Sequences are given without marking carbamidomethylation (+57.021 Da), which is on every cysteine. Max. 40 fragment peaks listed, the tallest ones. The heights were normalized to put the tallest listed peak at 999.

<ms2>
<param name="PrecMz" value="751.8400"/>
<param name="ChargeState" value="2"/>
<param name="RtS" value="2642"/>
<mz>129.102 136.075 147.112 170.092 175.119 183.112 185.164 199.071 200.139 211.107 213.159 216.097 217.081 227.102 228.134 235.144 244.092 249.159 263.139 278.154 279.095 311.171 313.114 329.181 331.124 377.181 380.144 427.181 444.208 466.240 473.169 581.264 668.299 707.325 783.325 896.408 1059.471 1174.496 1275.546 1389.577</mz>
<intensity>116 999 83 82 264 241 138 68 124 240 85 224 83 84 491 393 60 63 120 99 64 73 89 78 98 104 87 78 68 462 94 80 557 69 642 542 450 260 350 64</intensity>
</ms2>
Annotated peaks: 175.119 (y1); 466.240 (y3); 581.264 (y4); 668.299 (y5); 783.325 (y6); 896.408 (y7); 1059.471 (y8); 1174.496 (y9); 1275.546 (y10); 1389.577 (y11); 228.134 (b2); 329.181 (b3); 444.208 (b4); 211.107 (b2-NH3); 311.171 (b3-H2O); 427.181 (b4-NH3); 200.139 (a2); 199.071 (int TD-H2O); 216.097 (int NT); 217.081 (int TD); 279.095 (int DY); 313.114 (int NTD-H2O); 331.124 (int NTD); 380.144 (int TDY); 136.075 (immonium Y)
Peptide: LNTDYLDSDYQR
Chance of being right: 0.99
Mods: none
Monoisotopic mass: 1501.6685 Da
Mass error: -2.0 ppm
Matched intensity: 78%
From protein: Endonuclease domain-containing 1 protein (ENDOD1, O94919)
Residues: 130-141
Protein's organism: Homo sapiens
Neutral mass: 1501.665 Da
Stretches of unproven order: Y10-Q11

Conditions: Species of origin: Homo sapiens. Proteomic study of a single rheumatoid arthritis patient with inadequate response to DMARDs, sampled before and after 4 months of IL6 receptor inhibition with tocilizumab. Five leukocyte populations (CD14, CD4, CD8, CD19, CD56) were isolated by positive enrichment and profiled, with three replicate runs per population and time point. Fragmentation type: HCD.